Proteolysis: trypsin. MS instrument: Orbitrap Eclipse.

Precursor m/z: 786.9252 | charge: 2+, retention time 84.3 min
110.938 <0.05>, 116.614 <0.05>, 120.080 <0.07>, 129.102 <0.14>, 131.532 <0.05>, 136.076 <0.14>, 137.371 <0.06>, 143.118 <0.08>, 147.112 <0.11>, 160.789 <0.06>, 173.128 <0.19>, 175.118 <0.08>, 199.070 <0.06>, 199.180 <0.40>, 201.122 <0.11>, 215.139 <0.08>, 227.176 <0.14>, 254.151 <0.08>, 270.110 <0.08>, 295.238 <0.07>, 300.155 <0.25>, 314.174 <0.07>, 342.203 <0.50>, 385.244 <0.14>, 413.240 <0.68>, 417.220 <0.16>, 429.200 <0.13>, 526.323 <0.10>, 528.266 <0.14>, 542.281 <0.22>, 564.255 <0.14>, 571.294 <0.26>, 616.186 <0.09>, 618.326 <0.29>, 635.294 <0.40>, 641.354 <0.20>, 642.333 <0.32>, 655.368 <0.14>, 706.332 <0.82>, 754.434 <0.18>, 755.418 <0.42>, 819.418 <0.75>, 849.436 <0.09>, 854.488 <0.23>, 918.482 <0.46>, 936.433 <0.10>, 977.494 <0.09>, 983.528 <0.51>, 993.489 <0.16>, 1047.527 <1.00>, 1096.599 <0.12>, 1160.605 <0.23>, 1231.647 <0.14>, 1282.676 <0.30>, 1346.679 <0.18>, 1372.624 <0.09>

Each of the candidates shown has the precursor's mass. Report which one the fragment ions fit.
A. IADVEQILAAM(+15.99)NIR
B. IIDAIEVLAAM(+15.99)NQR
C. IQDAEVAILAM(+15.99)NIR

IIDAIEVLAAM(+15.99)NQR, candidate B. Series b and y, matched ions: 3 for A, 17 for B and 1 for C.

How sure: 99%
What each peak is:
y(1) 175.12
a(2) 199.18
b(2) 227.18
internal IDA 300.16
b(3) 342.20
a(4) 385.24
b(4) 413.24
y(3) 417.22
internal DAIE 429.20
b(5) 526.32
y(4) 564.26
y(5)-CH4SO 571.29
y(5) 635.29
y(6)-CH4SO 642.33
b(6) 655.37
y(6) 706.33
b(7) 754.43
y(7)-CH4SO 755.42
y(7) 819.42
y(8)-CH4SO 854.49
y(8) 918.48
y(9)-CH4SO 983.53
y(9) 1047.53
y(10) 1160.61
y(11) 1231.65
y(12)-CH4SO 1282.68
y(12) 1346.68